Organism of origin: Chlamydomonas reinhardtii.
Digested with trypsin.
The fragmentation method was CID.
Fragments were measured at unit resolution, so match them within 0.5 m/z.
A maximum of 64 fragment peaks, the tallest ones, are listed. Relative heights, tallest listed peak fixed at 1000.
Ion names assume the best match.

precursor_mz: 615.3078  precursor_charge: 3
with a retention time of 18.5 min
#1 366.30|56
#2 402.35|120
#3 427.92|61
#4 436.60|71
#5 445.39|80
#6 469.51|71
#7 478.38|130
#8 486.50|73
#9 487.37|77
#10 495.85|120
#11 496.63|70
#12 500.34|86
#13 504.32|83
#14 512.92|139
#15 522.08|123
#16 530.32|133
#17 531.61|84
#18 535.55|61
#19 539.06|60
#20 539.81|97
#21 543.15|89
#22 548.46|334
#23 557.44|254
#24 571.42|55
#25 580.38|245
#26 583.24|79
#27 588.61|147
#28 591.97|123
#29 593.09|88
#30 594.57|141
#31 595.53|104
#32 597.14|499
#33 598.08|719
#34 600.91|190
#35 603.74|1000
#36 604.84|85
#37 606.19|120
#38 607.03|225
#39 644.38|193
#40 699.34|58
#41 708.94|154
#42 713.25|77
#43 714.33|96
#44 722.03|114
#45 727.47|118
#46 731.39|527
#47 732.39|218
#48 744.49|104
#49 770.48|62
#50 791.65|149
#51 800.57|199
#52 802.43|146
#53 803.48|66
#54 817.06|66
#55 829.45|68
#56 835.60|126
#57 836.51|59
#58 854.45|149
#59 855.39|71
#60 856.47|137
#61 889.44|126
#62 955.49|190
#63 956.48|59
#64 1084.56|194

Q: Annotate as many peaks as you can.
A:
402.35: y3 +NLR
530.32: y4 +Q
644.38: y5 +N
731.39: y6 +S
366.30: y6++
802.43: y7 +A
889.44: y8 +S
445.39: y8++
495.85: y9++ +T
800.57: y15++
597.14: b5
854.45: b8 +TGV
427.92: b8++
955.49: b9 +T
478.38: b9++
522.08: b10++ +S
557.44: b11++ +A
600.91: b12++ +S
722.03: b14++ +NQ
835.60: b16++ +NL
714.33: y6-NH3
512.92: b10-H2O++
548.46: b11-H2O++
591.97: b12-H2O++
732.39: y6 M+1
803.48: y7 M+1
855.39: b8 M+1
956.48: b9 M+1

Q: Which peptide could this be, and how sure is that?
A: LMQSHTGVTSASNQNLR
Match confidence: confident

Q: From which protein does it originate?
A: Response regulatory domain-containing protein (CHLRE_10g446450v5, A0A2K3DAV8), residues 410 to 426.